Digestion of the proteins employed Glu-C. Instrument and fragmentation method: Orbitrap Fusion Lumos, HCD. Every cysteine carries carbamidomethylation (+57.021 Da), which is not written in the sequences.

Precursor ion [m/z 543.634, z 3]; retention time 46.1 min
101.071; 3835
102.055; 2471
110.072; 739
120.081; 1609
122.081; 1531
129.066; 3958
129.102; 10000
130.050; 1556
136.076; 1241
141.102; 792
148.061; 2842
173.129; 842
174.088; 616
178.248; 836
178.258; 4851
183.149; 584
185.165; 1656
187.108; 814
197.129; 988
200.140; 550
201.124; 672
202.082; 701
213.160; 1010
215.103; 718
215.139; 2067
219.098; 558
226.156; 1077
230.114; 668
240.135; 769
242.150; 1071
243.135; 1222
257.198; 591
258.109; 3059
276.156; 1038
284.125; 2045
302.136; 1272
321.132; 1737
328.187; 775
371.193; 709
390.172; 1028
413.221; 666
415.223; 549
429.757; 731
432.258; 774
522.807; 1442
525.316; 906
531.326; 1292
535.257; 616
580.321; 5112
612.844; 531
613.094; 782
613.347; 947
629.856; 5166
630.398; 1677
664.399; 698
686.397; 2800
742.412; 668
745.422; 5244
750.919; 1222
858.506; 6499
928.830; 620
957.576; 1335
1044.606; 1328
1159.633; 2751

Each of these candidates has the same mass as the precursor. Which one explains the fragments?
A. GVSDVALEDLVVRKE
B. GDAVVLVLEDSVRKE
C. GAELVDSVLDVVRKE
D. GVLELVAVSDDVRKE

(C)
b and y ions that find a matching peak: 7 for A, 4 for B, 19 for C and 4 for D.

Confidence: 99%
Fragment ions: y1 148.061, y2 276.156, y3 432.258, y4 531.326, y5 630.398, y6 745.422, y7 858.506, y7++ 429.757, y8 957.576, y9 1044.606, y9++ 522.807, y10 1159.633, y10++ 580.321, y11++ 629.856, y12++ 686.397, y13++ 750.919, b2 129.066, b3 258.109, b4 371.193, y1-H2O 130.050, y13-NH3++ 742.412, a2 101.071, a3 230.114, int. LV-CO 185.165, int. SV 187.108, int. LV 213.160, int. VD 215.103, int. EL-CO 215.139, int. EL 243.135, int. VDS-H2O 284.125, int. VDS 302.136, int. LVD 328.187, int. LVDS 415.223, immonium E 102.055